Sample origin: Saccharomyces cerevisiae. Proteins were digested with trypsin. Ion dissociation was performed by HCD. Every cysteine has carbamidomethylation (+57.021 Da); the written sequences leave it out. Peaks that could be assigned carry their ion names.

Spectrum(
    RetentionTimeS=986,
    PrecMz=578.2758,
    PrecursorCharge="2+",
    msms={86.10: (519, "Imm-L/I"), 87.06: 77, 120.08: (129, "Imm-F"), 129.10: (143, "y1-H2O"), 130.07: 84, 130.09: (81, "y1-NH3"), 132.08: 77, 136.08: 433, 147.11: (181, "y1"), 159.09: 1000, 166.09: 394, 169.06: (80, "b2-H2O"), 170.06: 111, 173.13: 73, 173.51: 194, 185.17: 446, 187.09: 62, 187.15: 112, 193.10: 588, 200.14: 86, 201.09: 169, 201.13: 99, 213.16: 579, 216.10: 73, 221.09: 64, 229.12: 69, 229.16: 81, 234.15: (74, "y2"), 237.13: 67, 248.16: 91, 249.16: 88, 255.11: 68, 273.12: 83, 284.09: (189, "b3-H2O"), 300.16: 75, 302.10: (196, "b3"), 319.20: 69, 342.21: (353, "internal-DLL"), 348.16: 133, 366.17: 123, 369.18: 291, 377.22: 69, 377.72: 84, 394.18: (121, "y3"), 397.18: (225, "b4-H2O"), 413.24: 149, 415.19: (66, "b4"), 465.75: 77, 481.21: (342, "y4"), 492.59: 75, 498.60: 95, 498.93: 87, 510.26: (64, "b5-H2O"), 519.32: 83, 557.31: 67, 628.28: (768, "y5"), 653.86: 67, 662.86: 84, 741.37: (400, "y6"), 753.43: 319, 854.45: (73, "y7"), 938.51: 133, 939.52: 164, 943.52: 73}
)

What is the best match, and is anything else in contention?
EGDLLFSCSK
Estimated confidence: secure
Competing matches: none

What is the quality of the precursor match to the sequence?
Compared with the calculated m/z (578.2712), the error amounts to +8.0 ppm.

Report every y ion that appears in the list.
y1, y2, y3, y4, y5, y6 and y7.

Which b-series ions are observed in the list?
b3 and b4.